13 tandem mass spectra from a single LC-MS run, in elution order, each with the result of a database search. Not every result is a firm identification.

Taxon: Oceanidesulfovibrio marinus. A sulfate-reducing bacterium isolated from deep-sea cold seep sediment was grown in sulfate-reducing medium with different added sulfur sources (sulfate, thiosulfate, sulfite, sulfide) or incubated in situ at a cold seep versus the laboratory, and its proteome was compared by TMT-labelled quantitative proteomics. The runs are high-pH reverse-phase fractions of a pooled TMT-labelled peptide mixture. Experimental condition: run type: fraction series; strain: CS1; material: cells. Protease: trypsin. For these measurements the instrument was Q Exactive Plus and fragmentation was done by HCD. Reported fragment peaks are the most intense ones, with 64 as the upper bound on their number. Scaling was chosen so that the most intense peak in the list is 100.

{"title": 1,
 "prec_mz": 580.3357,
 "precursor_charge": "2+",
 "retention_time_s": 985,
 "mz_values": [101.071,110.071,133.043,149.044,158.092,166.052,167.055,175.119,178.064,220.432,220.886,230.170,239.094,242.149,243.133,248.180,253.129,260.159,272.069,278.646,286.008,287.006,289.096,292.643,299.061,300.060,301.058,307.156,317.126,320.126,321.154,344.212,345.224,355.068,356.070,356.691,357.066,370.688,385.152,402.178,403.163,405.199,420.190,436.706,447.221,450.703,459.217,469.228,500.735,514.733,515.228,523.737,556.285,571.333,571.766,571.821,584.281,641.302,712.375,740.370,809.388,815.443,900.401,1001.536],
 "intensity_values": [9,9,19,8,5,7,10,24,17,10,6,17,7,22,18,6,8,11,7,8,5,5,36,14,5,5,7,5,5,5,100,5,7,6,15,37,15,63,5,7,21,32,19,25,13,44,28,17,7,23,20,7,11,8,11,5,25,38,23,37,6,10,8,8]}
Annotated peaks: nothing assigned
Putative IDs: none found

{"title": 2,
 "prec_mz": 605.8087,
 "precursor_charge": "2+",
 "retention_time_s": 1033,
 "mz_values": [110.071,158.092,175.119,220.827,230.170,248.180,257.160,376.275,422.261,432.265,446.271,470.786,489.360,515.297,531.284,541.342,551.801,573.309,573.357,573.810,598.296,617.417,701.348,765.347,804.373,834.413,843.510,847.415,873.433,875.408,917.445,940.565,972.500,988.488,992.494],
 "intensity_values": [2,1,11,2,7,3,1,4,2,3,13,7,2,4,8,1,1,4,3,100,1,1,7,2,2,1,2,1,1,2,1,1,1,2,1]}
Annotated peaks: 573.810 -> parent-CH4SO^2 | 446.271 -> y4 | 175.119 -> y1 | 701.348 -> b4-CH4SO | 230.170 -> intact tag | 765.347 -> b4 | 158.092 -> y1-NH3 | 257.160 -> y2-NH3 | 873.433 -> b6-CH4SO | 972.500 -> b7-CH4SO | 834.413 -> y7
Putative IDs:
1. [TMT6plex]-M[Oxidation]C[Carbamidomethyl]IDATVR (0.55)

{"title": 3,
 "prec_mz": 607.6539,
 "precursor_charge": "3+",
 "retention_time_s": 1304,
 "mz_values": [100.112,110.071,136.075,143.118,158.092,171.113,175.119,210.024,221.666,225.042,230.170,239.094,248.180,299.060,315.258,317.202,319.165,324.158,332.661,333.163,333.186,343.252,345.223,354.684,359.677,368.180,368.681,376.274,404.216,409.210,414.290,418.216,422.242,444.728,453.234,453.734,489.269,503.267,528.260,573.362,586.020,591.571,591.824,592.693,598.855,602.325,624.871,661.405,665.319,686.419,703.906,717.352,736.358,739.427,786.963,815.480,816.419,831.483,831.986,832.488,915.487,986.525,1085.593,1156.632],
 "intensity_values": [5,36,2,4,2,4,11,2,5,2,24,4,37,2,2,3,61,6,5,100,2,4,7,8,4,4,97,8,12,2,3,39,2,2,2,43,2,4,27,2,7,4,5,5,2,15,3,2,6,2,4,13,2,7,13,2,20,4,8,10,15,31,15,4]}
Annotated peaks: 333.163 -> b4^2 | 368.681 -> b5^2 | 453.734 -> b7^2 | 418.216 -> b6^2 | 110.071 -> immonium H | 986.525 -> y9 | 528.260 -> b3 | 230.170 -> intact tag | 816.419 -> y7 | 602.325 -> y5 | 1085.593 -> y10 | 915.487 -> y8 | 717.352 -> y6 | 175.119 -> y1 | 345.223 -> y3 | 665.319 -> b4 | 324.158 -> b4-H2O^2 | 143.118 -> internal-AV-CO | 171.113 -> internal-AV | 1156.632 -> y11 | 359.677 -> b5-H2O^2 | 503.267 -> b8^2 | 317.202 -> b1 | 409.210 -> b6-H2O^2 | 736.358 -> b5 | 158.092 -> y1-NH3 | 444.728 -> b7-H2O^2
Putative IDs:
1. [TMT6plex]-SND[Dehydrated]HAVAVVDQEGIR (0.80)
2. [TMT6plex]-S[Dehydrated]NDHAVAVVDQEGIR (0.05)
Positional isomers that this scan does not fully resolve.

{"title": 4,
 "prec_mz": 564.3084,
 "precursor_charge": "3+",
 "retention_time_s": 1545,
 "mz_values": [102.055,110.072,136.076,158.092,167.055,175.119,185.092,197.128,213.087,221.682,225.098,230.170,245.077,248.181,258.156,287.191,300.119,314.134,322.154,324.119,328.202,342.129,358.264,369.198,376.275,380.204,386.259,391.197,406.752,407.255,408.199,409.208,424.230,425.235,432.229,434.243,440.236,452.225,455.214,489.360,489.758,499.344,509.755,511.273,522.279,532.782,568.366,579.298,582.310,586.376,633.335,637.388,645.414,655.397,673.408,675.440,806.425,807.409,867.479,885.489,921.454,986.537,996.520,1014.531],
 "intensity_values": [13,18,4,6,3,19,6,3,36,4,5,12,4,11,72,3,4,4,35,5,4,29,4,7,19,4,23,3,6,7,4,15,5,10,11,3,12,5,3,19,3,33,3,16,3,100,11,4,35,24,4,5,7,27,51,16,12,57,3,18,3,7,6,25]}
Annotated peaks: 673.408 -> b5 | 582.310 -> y6 | 499.344 -> b3 | 655.397 -> b5-H2O | 586.376 -> b4 | 386.259 -> b2 | 175.119 -> y1 | 110.072 -> immonium H | 885.489 -> b7 | 511.273 -> y5 | 230.170 -> intact tag | 440.236 -> y4 | 806.425 -> y8 | 568.366 -> b4-H2O | 645.414 -> a5 | 369.198 -> y3 | 996.520 -> b8 | 158.092 -> y1-NH3 | 452.225 -> y9-H2O^2 | 324.119 -> internal-PDE[Dehydrated] | 358.264 -> a2 | 300.119 -> internal-SPD | 509.755 -> y10^2 | 921.454 -> y9 | 867.479 -> b7-H2O | 287.191 -> b1
Putative IDs:
1. [TMT6plex]-GVISSPDE[Dehydrated]IAAAGHR (0.65)
2. [TMT6plex]-GVISSPD[Dehydrated]EIAAAGHR (0.15)
Positional isomers that this scan does not fully resolve.

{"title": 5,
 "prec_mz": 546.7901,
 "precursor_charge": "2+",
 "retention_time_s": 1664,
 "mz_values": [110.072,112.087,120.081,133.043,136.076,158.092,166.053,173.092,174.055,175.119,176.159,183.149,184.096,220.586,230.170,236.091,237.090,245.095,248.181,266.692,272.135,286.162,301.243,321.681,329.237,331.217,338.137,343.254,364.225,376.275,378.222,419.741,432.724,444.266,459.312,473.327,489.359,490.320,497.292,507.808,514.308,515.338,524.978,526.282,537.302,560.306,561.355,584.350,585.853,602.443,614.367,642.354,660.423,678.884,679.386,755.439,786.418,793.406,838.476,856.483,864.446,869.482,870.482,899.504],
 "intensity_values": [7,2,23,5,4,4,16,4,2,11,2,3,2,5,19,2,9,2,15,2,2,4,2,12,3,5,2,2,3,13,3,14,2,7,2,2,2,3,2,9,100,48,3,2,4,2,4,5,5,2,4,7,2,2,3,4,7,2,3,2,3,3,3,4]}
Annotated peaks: 120.081 -> immonium F | 230.170 -> intact tag | 166.053 -> y1 | 419.741 -> b6-H2O^2 | 321.681 -> b4^2 | 237.090 -> y2 | 110.072 -> immonium H | 642.354 -> b4 | 173.092 -> y2-CH4SO | 755.439 -> b5 | 378.222 -> b5^2 | 838.476 -> b6-H2O | 856.483 -> b6 | 338.137 -> y3
Putative IDs:
1. [TMT6plex]-FHGALTAM[Oxidation] (0.98)

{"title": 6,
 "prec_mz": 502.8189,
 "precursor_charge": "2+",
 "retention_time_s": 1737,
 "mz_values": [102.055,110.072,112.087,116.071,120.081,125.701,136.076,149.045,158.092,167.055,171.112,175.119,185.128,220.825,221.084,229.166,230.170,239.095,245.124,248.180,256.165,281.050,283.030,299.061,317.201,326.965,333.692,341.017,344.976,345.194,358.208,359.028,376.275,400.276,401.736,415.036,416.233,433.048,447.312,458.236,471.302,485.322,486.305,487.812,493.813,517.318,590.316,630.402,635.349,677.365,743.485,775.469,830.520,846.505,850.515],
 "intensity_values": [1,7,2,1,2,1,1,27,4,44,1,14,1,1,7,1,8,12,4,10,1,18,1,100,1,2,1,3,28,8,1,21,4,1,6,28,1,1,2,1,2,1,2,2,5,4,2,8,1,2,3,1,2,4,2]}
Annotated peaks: 175.119 -> y1 | 230.170 -> intact tag | 630.402 -> b4 | 493.813 -> parent-H2O^2 | 245.124 -> y2-NH3 | 517.318 -> b3 | 158.092 -> y1-NH3 | 743.485 -> b5 | 112.087 -> immonium R-NH3 | 830.520 -> b6 | 317.201 -> b1 | 358.208 -> y3-NH3
Putative IDs:
1. [TMT6plex]-SSLLLSR (0.35)
2. [TMT6plex]-SSLLISR (0.35)
Mass alone cannot separate the I and L versions.

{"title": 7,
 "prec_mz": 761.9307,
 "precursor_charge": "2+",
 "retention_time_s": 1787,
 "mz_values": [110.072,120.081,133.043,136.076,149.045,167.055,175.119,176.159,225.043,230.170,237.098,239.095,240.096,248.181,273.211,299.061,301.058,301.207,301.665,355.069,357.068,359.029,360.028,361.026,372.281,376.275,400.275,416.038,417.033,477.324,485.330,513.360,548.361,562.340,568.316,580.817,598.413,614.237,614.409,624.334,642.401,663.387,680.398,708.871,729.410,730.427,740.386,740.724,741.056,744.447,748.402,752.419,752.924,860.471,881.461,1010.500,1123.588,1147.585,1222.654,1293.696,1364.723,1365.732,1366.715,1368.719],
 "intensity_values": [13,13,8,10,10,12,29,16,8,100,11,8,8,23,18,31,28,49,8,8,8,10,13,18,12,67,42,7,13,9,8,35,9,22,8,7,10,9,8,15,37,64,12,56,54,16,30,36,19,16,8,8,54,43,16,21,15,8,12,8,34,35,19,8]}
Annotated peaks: 230.170 -> intact tag | 376.275 -> y1 | 663.387 -> y4 | 752.924 -> parent-H2O^2 | 301.207 -> b1 | 860.471 -> b5 | 400.275 -> b2 | 642.401 -> b4 | 513.360 -> b3 | 562.340 -> y3 | 1010.500 -> y6 | 273.211 -> a1 | 881.461 -> y5 | 1123.588 -> y7 | 372.281 -> a2 | 1222.654 -> y8 | 1147.585 -> b8 | 614.409 -> a4
Putative IDs:
1. [TMT6plex]-AVIEW[Dioxidation]TGEK[TMT6plex] (0.90)

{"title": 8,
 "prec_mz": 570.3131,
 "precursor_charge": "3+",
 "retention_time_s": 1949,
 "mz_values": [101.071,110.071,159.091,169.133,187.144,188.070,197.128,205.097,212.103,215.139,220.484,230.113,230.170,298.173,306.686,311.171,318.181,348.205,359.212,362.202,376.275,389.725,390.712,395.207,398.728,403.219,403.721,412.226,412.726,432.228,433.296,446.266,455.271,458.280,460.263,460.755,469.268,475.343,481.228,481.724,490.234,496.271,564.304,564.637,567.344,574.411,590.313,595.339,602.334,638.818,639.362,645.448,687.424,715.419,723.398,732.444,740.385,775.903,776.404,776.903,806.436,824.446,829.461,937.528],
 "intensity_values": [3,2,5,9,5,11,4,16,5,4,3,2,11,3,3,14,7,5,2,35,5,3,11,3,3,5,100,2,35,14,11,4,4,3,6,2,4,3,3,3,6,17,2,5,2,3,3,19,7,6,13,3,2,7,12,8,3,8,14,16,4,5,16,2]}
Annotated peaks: 829.461 -> b6 | 432.228 -> b2 | 433.296 -> y2 | 230.170 -> intact tag | 602.334 -> b4 | 715.419 -> b5 | 564.637 -> parent-NH3^3 | 376.275 -> y1 | 564.304 -> parent-H2O^3 | 687.424 -> a5
Putative IDs:
1. [TMT6plex]-SDLGLNPVNDGK[TMT6plex] plus a sodium ion in place of a proton (+21.982 Da), site not determined (0.40)

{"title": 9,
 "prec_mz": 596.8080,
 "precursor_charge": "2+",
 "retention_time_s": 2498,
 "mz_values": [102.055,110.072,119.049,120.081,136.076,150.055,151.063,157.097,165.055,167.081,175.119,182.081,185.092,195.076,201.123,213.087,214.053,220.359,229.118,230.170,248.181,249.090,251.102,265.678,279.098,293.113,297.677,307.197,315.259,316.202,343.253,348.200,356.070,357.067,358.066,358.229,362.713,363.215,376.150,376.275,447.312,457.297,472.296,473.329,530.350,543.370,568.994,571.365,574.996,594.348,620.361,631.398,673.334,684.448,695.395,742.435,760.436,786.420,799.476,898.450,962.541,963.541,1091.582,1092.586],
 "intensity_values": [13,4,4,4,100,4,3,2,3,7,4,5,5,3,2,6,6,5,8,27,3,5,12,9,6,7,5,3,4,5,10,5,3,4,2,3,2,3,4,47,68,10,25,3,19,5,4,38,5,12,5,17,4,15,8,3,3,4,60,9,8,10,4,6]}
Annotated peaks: 136.076 -> immonium Y | 230.170 -> intact tag | 457.297 -> b2 | 898.450 -> b5 | 182.081 -> y1 | 620.361 -> b3 | 358.229 -> b1
Putative IDs:
1. [TMT6plex]-QVYYDLY (0.40)

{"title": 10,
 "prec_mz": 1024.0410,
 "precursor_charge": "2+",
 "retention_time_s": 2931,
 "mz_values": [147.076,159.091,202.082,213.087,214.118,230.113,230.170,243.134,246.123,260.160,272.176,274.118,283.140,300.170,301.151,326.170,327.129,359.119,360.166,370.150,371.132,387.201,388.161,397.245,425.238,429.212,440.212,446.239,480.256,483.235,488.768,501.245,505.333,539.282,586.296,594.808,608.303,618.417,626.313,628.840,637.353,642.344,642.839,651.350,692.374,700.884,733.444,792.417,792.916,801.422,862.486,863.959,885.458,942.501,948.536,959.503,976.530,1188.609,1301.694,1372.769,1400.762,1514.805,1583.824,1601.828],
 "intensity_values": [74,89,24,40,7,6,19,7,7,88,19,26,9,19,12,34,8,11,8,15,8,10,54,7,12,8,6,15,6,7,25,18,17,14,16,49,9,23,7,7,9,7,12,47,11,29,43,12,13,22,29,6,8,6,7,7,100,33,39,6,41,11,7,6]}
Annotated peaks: 976.530 -> b6 | 159.091 -> immonium W | 260.160 -> y2 | 147.076 -> y1 | 388.161 -> internal-NSW | 594.808 -> b8^2 | 651.350 -> b9^2 | 733.444 -> b4 | 1400.762 -> b10 | 213.087 -> internal-PD | 1301.694 -> b9 | 326.170 -> internal-PDL | 1188.609 -> b8 | 862.486 -> b5 | 700.884 -> b10^2 | 274.118 -> internal-SW | 202.082 -> internal-NS | 618.417 -> b3 | 801.422 -> b12^2 | 300.170 -> internal-WL | 230.170 -> intact tag | 272.176 -> internal-WL-CO | 501.245 -> internal-NSWL | 505.333 -> b2 | 586.296 -> b8-NH3^2 | 370.150 -> internal-NSW-H2O | 446.239 -> y3 | 539.282 -> internal-PDLVN | 792.916 -> b12-NH3^2 | 425.238 -> internal-PDLV | 301.151 -> internal-VNS | 792.417 -> b12-H2O^2 | 642.839 -> b9-NH3^2 | 692.374 -> b10-NH3^2 | 359.119 -> internal-DEN | 1514.805 -> b11 | 387.201 -> internal-SWL | 283.140 -> internal-VNS-H2O | 327.129 -> internal-NPD | 429.212 -> y3-NH3 | 885.458 -> b13-H2O^2 | 243.134 -> y2-NH3 | 626.313 -> internal-PDLVNS | 1583.824 -> b12-H2O | 642.344 -> b9-H2O^2 | 948.536 -> a6 | 959.503 -> b6-NH3 | 214.118 -> internal-VN | 246.123 -> internal-SW-CO | 1601.828 -> b12 | 440.212 -> internal-NPDL | 1372.769 -> a10
Putative IDs:
1. K[TMT6plex]FIDENPDLVNSWLQ (0.95)
2. [TMT6plex]-KFIDENPDLVNSWLQ (0.05)
Positional isomers that this scan does not fully resolve.

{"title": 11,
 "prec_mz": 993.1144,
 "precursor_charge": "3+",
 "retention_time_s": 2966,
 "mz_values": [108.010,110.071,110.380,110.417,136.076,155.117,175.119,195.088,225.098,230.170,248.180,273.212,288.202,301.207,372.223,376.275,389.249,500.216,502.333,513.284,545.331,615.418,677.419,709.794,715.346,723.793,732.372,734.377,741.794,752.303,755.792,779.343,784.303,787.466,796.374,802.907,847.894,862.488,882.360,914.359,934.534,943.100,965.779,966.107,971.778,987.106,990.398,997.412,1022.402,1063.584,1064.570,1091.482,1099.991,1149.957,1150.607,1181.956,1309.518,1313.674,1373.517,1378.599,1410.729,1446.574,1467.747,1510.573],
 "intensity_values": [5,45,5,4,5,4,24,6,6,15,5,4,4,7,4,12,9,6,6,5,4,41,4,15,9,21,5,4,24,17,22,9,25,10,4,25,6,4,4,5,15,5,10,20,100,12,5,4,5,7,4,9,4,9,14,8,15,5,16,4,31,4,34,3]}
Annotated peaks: 971.778 -> parent-CH4SO^3 | 110.071 -> immonium H | 615.418 -> y5 | 1467.747 -> y13 | 1410.729 -> y12 | 784.303 -> b11^2 | 802.907 -> y14^2 | 175.119 -> y1 | 755.792 -> b10^2 | 1373.517 -> b9 | 1309.518 -> b9-CH4SO | 934.534 -> y8 | 230.170 -> intact tag | 1150.607 -> y10 | 987.106 -> parent-H2O^3 | 787.466 -> y7 | 715.346 -> b5-CH4SO | 389.249 -> y3 | 1091.482 -> y18-NH3^2 | 779.343 -> b5 | 1181.956 -> b18^2 | 301.207 -> b1 | 1063.584 -> y9 | 195.088 -> internal-HG | 502.333 -> y4 | 914.359 -> b13^2 | 513.284 -> b3-CH4SO | 1022.402 -> b15^2 | 136.076 -> immonium Y | 1313.674 -> y11 | 1099.991 -> y18^2 | 273.212 -> a1 | 288.202 -> y2 | 1446.574 -> b10-CH4SO | 734.377 -> y13^2 | 997.412 -> b6 | 372.223 -> y3-NH3 | 1510.573 -> b10
Putative IDs:
1. [TMT6plex]-AM[Oxidation]ESDW[Dioxidation]TC[Carbamidomethyl]DHGPYSEFGDLLTLR (0.90)

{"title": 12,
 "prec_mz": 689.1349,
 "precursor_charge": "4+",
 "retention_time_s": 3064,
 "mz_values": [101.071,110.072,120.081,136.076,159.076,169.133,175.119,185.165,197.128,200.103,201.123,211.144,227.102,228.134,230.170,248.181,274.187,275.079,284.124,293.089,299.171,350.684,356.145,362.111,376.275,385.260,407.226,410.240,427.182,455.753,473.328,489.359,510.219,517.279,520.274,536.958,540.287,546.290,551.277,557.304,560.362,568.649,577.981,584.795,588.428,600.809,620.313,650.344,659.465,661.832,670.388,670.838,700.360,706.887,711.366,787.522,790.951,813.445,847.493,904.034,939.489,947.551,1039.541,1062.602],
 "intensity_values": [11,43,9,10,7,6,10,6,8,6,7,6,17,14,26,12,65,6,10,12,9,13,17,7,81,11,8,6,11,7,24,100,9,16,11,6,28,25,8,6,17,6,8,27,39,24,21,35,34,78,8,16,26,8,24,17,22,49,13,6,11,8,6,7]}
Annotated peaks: 489.359 -> y2 | 376.275 -> y1 | 661.832 -> b10-H2O^2 | 813.445 -> b5 | 110.072 -> immonium H | 588.428 -> y3 | 659.465 -> y4 | 584.795 -> b8^2 | 230.170 -> intact tag | 700.360 -> b4 | 711.366 -> b11-H2O^2 | 620.313 -> b9^2 | 787.522 -> y5 | 227.102 -> internal-PE | 356.145 -> internal-PEE | 670.838 -> b10^2 | 228.134 -> internal-VQ | 350.684 -> b4^2 | 101.071 -> immonium Q | 520.274 -> b7^2 | 427.182 -> internal-PEEA | 120.081 -> immonium F | 299.171 -> internal-AVQ | 407.226 -> b5^2 | 201.123 -> internal-TV | 455.753 -> b6^2 | 200.103 -> internal-QA | 211.144 -> internal-LP | 1039.541 -> b7
Putative IDs:
1. [TMT6plex]-HAFDLPEEATVIEN[Deamidated]AVQAVLK[TMT6plex] (0.85)

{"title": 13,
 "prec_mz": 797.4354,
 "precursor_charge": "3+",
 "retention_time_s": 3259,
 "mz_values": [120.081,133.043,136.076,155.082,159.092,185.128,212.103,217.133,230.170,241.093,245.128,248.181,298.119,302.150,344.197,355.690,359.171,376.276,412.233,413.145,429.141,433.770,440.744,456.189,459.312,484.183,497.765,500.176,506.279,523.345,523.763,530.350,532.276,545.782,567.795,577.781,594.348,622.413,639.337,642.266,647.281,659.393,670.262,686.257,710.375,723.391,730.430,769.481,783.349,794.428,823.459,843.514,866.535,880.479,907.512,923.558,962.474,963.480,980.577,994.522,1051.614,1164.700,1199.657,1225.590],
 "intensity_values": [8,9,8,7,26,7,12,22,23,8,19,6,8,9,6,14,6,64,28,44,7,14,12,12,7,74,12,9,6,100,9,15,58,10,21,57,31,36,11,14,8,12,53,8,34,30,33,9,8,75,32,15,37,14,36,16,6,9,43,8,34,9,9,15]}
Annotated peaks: 523.345 -> y2 | 376.276 -> y1 | 980.577 -> y7 | 866.535 -> y5 | 622.413 -> y3 | 1051.614 -> y8 | 710.375 -> b4 | 823.459 -> b5 | 230.170 -> intact tag | 923.558 -> y6 | 1225.590 -> b9 | 880.479 -> b6 | 433.770 -> y5^2 | 212.103 -> internal-GGP | 639.337 -> b3 | 769.481 -> y4 | 302.150 -> internal-GPF | 133.043 -> immonium C(cam) | 1164.700 -> y9 | 994.522 -> b7 | 120.081 -> immonium F | 136.076 -> immonium Y | 344.197 -> internal-PFV | 359.171 -> internal-GGPF
Putative IDs:
1. [TMT6plex]-YVM[Oxidation]ALGNC[Carbamidomethyl]AIAGGPFVFK[TMT6plex] as its M+1 isotope (0.99)